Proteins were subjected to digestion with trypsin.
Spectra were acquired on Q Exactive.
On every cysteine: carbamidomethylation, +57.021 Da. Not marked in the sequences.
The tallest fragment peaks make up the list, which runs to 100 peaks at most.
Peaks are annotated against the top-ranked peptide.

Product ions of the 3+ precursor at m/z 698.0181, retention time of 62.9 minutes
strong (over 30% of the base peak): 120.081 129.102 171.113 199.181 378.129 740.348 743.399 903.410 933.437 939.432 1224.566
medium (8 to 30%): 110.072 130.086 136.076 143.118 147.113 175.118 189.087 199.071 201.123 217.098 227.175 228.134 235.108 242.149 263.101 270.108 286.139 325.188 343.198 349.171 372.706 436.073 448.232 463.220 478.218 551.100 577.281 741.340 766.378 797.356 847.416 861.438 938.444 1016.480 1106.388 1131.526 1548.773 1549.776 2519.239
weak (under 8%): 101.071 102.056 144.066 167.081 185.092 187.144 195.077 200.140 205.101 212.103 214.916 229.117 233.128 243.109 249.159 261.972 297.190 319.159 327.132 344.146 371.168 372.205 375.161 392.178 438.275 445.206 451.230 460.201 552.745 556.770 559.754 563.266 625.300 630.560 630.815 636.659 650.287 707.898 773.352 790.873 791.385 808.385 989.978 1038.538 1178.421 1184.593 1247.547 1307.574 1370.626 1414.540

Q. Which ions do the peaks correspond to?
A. 175.12 (y(1) +R) | 448.23 (y(3) +CL) | 563.27 (y(4) +D) | 650.29 (y(5) +S) | 797.36 (y(6) +F) | 463.22 (y(7)^2+ +Q) | 1224.57 (y(10) +PTT) | 790.87 (y(13)^2+ +NNK) | 847.42 (y(14)^2+ +I) | 933.44 (y(16)^2+ +GD) | 989.98 (y(17)^2+ +L) | 227.18 (b(2) +LL) | 199.18 (a(2)) | 286.14 (int LGD) | 101.07 (imm. Q) | 120.08 (imm. F)

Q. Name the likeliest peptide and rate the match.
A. {"LLGDINNKPTTQFSDCLR": 0.99}
Another precursor seems to contribute: FDDIYYVESDK, charge 2, m/z 697.31; its peaks: 147.11 (y(1)) | 263.10 (b(2)) | 349.17 (y(3)) | 378.13 (b(3)) | 577.28 (y(5)) | 740.35 (y(6)) | 903.41 (y(7))